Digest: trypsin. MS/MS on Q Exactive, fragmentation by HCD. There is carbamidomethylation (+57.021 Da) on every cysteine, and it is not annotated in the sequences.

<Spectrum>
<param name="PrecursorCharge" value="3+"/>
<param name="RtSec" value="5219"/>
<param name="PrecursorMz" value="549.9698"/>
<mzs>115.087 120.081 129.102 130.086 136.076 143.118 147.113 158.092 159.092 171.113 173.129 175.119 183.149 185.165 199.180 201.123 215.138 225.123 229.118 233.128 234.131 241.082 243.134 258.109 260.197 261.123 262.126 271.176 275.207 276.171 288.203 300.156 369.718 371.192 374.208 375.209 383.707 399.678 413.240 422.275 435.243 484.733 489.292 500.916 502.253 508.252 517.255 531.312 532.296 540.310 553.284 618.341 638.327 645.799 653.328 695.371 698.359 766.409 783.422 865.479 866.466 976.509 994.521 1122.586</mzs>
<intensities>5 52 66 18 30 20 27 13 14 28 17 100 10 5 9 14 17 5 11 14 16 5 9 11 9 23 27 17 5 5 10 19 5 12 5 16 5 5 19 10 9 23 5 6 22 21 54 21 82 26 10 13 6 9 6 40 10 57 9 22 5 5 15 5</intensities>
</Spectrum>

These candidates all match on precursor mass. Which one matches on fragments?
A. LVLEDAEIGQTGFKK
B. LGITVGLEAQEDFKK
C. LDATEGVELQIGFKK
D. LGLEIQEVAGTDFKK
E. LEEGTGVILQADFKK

D.

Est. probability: 99%
Ion assignments:
120.081	F immonium
129.102	y1-H2O
130.086	y1-NH3
143.118	a2
147.113	y1
171.113	b2
275.207	y2
300.156	internal GLE
371.192	internal EIQ
383.707	y7^2
413.240	b4
422.275	y3
553.284	y10-NH3^2
618.341	y11^2
695.371	y6
766.409	y7
783.422	b7
865.479	y8
976.509	y9-H2O
994.521	y9
1122.586	y10